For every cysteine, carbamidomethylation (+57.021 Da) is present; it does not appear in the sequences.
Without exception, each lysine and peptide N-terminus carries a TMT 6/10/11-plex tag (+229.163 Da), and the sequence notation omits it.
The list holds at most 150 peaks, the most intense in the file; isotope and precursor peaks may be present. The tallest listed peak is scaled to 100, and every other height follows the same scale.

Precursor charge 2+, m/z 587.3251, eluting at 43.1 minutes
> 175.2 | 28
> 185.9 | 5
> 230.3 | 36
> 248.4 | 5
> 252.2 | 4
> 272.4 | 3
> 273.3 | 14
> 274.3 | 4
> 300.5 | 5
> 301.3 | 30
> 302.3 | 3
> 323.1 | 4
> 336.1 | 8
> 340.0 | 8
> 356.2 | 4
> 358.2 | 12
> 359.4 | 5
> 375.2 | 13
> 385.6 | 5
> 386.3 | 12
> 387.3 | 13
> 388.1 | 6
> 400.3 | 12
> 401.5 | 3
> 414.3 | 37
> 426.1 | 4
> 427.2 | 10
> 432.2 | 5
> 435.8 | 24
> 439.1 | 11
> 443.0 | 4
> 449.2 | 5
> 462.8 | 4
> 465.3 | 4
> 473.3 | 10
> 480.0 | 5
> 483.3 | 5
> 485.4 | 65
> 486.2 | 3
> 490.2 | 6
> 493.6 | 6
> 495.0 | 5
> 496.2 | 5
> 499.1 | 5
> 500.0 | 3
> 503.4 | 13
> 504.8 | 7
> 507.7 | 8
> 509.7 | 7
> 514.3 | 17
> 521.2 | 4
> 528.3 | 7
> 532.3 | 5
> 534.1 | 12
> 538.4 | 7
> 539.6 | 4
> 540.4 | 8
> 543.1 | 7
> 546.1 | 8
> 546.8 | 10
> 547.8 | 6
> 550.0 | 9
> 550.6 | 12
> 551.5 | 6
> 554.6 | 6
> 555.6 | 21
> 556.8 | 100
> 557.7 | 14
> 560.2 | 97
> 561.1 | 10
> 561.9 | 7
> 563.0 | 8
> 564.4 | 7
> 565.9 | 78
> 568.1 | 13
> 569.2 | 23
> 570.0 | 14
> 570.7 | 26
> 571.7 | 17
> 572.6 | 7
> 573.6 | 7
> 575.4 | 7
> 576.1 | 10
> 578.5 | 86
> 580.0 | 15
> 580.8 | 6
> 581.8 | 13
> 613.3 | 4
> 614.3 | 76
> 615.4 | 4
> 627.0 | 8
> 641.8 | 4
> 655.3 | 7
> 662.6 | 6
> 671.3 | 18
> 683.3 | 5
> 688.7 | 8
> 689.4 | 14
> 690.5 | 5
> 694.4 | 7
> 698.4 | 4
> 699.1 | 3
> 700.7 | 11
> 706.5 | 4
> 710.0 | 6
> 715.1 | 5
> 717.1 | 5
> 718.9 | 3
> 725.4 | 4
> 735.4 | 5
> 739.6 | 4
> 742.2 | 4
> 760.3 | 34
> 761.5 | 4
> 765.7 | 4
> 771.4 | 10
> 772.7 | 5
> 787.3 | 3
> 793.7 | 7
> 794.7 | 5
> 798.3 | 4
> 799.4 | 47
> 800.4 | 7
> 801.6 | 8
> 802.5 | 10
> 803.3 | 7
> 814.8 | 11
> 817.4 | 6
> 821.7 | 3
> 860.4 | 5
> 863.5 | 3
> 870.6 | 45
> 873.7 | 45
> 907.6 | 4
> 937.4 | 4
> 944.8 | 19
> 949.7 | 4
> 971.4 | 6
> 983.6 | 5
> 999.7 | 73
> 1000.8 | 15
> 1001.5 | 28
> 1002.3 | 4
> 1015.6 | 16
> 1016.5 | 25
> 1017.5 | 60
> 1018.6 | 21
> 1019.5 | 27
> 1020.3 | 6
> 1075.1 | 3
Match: ALAEGQAER
Chance of being right: 99%
Other possibilities: none close
Modifications: only the fixed ones; Formula: C46[13C]4H85N14[15N]O17; Monoisotopic mass: 1172.6352 Da; Precursor mass error: +0.3 ppm; Bond coverage: 8 of 8; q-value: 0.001; Taxon: Paratrimastix pyriformis; Precursor neutral mass: 1172.636 Da; Order taken from the database: none
Interpreted peaks:
- 175.2: y1
- 375.2: y3
- 503.4: y4
- 560.2: y5
- 689.4: y6
- 760.3: y7
- 873.7: y8
- 301.3: b1
- 414.3: b2
- 485.4: b3
- 614.3: b4
- 799.4: b6
- 870.6: b7
- 999.7: b8
- 358.2: y3-NH3
- 273.3: a1
- 386.3: a2
- 671.3: b5 or y6-H2O
- 578.5: precursor-H2O 2+
- 561.1: y5 M+1
- 615.4: b4 M+1
- 690.5: y6 M+1
- 800.4: b6 M+1
- 1000.8: b8 M+1

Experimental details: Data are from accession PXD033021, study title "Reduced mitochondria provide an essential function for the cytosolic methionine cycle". The material is from Paratrimastix pyriformis. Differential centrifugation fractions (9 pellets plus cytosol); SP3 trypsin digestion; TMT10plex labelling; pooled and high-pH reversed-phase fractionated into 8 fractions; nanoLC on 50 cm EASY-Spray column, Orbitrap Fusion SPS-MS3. Recorded for this sample: material: cells; tmt channels: differential centrifugation subcellular fractions (LOPIT). The peptides come from proteins digested with trypsin. Spectra were recorded on Orbitrap Fusion using CID fragmentation. Expect fragment mass errors of up to 0.5 m/z.